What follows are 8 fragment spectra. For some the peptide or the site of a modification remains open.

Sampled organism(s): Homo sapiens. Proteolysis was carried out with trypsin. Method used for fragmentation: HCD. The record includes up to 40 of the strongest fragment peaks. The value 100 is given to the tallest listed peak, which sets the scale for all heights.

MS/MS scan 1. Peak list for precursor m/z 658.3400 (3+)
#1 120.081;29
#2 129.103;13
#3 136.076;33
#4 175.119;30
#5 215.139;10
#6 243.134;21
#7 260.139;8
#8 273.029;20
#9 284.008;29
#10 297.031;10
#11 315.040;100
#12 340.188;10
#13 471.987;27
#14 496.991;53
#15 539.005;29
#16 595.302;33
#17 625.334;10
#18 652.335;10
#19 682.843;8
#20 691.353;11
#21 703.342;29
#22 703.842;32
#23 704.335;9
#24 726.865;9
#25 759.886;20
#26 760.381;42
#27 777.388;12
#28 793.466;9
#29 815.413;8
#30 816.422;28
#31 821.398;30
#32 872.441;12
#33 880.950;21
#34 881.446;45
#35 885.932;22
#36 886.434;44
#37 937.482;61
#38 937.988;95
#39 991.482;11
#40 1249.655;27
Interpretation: [Acetyl]-GIEILTDMSRPVELSDR (prob. 99%)
Chemical formula: C83H141N23O30S
Precursor mass error: +2.3 ppm
Matched intensity: 40%
Peak labels:
937.99: y16++ M+1
937.48: y16++
881.45: y15++ M+1
595.30: y10++
703.84: y12++ M+1
175.12: y1+
703.34: y12++
816.42: y14++
880.95: y15++
759.89: y13++
872.44: y15-NH3++
652.34: prec-H2O+++
815.41: y7+

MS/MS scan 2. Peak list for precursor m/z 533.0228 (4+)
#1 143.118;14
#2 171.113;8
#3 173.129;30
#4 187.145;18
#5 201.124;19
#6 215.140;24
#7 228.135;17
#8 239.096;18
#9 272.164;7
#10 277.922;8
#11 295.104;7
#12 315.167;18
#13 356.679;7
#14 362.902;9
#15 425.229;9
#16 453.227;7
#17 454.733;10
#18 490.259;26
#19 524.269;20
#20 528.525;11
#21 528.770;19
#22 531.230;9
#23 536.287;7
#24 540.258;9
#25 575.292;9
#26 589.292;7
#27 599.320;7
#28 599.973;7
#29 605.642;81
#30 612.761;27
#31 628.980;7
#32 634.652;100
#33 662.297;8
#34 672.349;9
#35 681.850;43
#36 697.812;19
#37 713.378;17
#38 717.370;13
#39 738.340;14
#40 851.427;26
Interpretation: GGLSPFHAPAQSPGLHGGAAGSR (prob. 90%)
Chemical formula: C92H141N31O28
Precursor mass error: +2.7 ppm
Matched intensity: 63%
Peak labels:
634.65: y20+++
605.64: y19+++
681.85: y15++
173.13: int. LS-CO
490.26: y11++
524.27: y17+++
201.12: int. LS
528.77: prec-NH3++++
315.17: b4+
228.14: b3+
143.12: int. GL-CO
717.37: y16++
528.53: prec-H2O++++
672.35: y21+++
575.29: y7+
171.11: int. GL
589.29: y13-NH3++
453.23: int. PFHA
356.68: y8++

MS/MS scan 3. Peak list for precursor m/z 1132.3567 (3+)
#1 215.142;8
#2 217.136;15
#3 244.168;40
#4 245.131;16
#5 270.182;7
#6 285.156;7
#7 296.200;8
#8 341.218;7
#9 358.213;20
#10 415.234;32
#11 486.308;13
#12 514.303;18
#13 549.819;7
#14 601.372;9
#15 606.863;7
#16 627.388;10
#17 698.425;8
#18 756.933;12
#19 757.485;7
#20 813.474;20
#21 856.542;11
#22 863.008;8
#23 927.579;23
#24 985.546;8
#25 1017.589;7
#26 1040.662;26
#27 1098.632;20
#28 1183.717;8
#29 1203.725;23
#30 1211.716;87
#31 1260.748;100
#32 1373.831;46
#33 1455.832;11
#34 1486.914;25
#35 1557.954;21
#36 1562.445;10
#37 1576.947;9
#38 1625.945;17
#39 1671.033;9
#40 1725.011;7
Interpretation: LTVSEWLRLLPFLGVLALLGYLAVRPFLPK (prob. 98%)
Chemical formula: C168H268N38O36
Precursor mass error: +5.1 ppm
Matched intensity: 87%
Peak labels:
1260.75: y11+
1211.72: b10+
1373.83: y12+
244.17: y2+
415.23: int. PFLG
1040.66: y9+
1486.91: y13+
927.58: y8+
1203.73: y10+
1557.95: y14+
358.21: int. LPF
813.47: b14++
1098.63: b9+
514.30: int. PFLGV
1625.95: b14+
486.31: y4-H2O+
856.54: y7+
1455.83: b12+
627.39: int. PFLGVL
1671.03: y15+
601.37: y5+
215.14: b2+
296.20: b3-H2O+
1183.72: a10+
863.01: b15++
985.55: b8+
1725.01: b15+
270.18: int. LGV
549.82: b9++
341.22: int. GVLA

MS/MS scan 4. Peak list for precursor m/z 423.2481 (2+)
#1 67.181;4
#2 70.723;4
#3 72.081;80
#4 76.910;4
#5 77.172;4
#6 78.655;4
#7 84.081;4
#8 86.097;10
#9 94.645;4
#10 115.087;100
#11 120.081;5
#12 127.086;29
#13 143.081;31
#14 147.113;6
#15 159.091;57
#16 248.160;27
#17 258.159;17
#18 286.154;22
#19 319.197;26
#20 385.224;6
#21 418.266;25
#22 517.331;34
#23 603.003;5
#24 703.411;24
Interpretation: [Carbamyl]-VWVVATK (prob. 99%)
Chemical formula: C40H64N10O10
Precursor mass error: +1.1 ppm
Matched intensity: 86%
Peak labels:
115.09: a1+
72.08: immonium V
159.09: immonium W
517.33: y5+
143.08: b1+
248.16: y2+
319.20: y3+
418.27: y4+
703.41: y6+
286.15: int. WV
258.16: int. WV-CO
385.22: int. WVV
147.11: y1+
84.08: immonium K-NH3

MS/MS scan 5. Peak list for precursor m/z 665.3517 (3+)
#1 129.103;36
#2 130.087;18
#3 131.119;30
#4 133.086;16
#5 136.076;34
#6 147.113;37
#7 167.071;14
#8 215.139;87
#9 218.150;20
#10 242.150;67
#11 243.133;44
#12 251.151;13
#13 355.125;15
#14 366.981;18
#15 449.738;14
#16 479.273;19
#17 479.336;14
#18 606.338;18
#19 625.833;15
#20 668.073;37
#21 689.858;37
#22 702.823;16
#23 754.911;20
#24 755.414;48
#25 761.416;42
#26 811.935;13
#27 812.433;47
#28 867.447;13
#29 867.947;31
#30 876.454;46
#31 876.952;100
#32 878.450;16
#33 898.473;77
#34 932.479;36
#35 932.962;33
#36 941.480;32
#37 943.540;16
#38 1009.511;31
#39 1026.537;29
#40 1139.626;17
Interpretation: LQ[Deamidated]ENLQQLQHSTNQLAK (prob. 60%) or LQEN[Deamidated]LQQLQHSTNQLAK (prob. 25%) or LQENLQQLQHSTNQLAK with an M+1 precursor (prob. 5%)
Peak labels, taking the likeliest candidate:
215.14: a2+
898.47: y8+
242.15: int. LQ
876.45: y15++
243.13: b2+
761.42: y7+
689.86: y12-NH3++
147.11: y1+
129.10: y1-H2O+
1009.51: y9-NH3+
867.95: y15-NH3++
1026.54: y9+
218.15: y2+
754.91: y13++
130.09: y1-NH3+
1139.63: y10+
625.83: y11-NH3++
449.74: y8++
867.45: y15-H2O++
811.94: y14++

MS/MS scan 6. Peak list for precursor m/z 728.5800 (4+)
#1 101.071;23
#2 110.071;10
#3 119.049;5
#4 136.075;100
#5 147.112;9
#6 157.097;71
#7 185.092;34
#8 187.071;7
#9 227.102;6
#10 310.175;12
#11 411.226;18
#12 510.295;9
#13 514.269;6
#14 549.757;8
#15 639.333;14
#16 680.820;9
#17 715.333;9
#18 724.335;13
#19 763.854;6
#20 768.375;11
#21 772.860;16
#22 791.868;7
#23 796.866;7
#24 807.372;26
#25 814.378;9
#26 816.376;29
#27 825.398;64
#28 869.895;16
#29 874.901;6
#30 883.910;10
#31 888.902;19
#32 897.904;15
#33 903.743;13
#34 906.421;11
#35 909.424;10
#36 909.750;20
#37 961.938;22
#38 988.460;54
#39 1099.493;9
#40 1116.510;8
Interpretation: SPPEISHGVVAHMSDSYQYGEEVTYK with an M+1 precursor (prob. 80%) or SPPEISHGVVAHMSDSYQ[Deamidated]YGEEVTYK (prob. 10%)
Peak labels, taking the likeliest candidate:
136.08: immonium Y
157.10: a2+
825.40: y7+
988.46: y8+
185.09: b2+
816.38: b16++
101.07: immonium Q
961.94: b18++
888.90: b17-H2O++
411.23: y3+
772.86: b15++
897.90: b17++
639.33: y5+
310.18: y2+
768.38: y6+
909.42: y24+++
110.07: immonium H
147.11: y1+
510.30: y4+
1099.49: y9-NH3+
1116.51: y9+
549.76: y9-H2O++
187.07: int. GE
763.85: b15-H2O++
227.10: int. PE

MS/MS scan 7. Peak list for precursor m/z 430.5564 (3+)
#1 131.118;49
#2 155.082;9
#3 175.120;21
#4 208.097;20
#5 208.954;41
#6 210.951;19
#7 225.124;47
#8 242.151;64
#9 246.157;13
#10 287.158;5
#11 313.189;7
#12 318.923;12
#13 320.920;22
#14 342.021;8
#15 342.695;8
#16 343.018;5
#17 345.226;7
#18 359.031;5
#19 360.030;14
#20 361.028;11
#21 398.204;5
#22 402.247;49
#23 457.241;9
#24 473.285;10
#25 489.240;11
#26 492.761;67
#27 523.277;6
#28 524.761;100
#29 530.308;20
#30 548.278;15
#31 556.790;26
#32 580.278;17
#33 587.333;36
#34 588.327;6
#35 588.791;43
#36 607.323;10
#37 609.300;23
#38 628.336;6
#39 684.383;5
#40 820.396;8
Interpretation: IQASFRGHM[Oxidation]AR (prob. 99%)
Chemical formula: C54H88N20O15S
Precursor mass error: +1.2 ppm
Matched intensity: 50%
Peak labels:
524.76: y9++
492.76: y9-CH4SO++
242.15: b2+
225.12: b2-NH3+
588.79: y10++
556.79: y10-CH4SO++
175.12: y1+
580.28: y10-NH3++
246.16: y2+
489.24: y8++
457.24: y8-CH4SO++
313.19: b3+
523.28: y5-CH4SO+

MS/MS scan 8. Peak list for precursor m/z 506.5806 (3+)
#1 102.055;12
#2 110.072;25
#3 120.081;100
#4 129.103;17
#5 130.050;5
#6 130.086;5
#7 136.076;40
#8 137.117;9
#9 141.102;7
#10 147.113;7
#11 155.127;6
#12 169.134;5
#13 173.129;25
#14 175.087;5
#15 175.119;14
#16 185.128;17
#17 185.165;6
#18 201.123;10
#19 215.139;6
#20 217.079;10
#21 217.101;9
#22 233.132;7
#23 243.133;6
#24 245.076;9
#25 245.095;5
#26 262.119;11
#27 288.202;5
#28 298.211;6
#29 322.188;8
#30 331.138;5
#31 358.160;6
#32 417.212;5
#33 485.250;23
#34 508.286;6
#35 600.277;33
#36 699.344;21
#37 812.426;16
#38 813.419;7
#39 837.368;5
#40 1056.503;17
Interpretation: FNSLN[Deamidated]ELVDFYR (prob. 99%)
Chemical formula: C70H100N16O22
Precursor mass error: +0.1 ppm
Matched intensity: 65%
Peak labels:
120.08: immonium F
136.08: immonium Y
600.28: y4+
173.13: int. SL-CO
485.25: y3+
699.34: y5+
1056.50: y8+
812.43: y6+
175.12: y1+
102.06: immonium E
262.12: b2+
201.12: int. SL
245.08: int. N[Deamidated]E
358.16: int. LN[Deamidated]E
243.13: y3++
245.10: b2-NH3+
331.14: b3-H2O+